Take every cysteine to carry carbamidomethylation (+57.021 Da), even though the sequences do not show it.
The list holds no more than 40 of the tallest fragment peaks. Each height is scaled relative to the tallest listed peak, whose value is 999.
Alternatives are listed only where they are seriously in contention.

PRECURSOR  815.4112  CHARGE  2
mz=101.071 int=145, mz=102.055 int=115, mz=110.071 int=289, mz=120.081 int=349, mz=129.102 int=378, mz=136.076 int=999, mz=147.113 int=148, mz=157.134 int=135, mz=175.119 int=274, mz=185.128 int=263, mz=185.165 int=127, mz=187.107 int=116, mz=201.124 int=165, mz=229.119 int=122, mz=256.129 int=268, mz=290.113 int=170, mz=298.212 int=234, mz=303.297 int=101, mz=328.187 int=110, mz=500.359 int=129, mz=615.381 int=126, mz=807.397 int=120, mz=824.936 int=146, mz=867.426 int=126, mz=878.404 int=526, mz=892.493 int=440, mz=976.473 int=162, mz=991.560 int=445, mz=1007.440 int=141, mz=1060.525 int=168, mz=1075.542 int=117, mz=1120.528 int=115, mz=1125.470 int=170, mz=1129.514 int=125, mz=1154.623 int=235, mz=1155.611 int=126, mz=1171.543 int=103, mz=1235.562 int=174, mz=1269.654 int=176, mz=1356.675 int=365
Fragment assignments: y1 175.12, y4 500.36, y5 615.38, y7 892.49, y8 991.56, y9 1154.62, y10 1269.65, y11 1356.68, b3-H2O 256.13, imm(Y) 136.08
Best candidate: SSVSDYVNYDIIVR, very high, 99%
PTMs: none
Formula: C72H112N18O25
Mass error: +2.0 ppm
Matched intensity: 40%
Bond coverage: 8 of 13
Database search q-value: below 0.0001
Precursor neutral mass: 1628.808 Da
Stretches of unproven order: S1-V3, N8-Y9, I11-V13

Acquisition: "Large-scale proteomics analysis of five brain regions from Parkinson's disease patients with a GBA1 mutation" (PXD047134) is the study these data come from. The sample under study is from Homo sapiens. Conditions of this sample: material: brain tissue; clinical group: idiopathic Parkinson's disease. The protease used was trypsin. Fragmentation: HCD; instrument: Q Exactive HF.